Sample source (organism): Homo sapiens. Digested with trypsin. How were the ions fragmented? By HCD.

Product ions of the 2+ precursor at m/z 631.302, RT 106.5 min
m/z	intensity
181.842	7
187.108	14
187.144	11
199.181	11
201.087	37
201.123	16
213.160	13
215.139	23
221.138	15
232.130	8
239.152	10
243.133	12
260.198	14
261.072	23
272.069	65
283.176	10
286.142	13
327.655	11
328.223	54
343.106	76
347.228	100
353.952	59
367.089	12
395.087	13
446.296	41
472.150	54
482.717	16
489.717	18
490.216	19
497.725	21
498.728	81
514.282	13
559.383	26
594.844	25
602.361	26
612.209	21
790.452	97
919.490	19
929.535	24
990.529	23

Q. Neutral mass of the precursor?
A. It is 1260.589 Da, since (m/z − 1.00728) × 2 gives that value.

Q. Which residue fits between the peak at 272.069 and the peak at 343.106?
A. gap=71.037; residue=alanine (A); residue mass=71.037

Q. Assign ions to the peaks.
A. y3 (347.228), y7 (790.452), b3 (343.106), b2 (272.069), b4 (472.150), y4 (446.296), int AE (201.087), y5 (559.383), y9 (990.529), y8 (919.490), int SL (201.123), int VS (187.108), y2 (260.198), int LV (213.160)

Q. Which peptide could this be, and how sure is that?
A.
1) (pyro)-QC(cam)AEC(cam)ALVSLK (confident, 99%)

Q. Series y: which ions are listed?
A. y2, y3, y4, y5, y7, y8 and y9.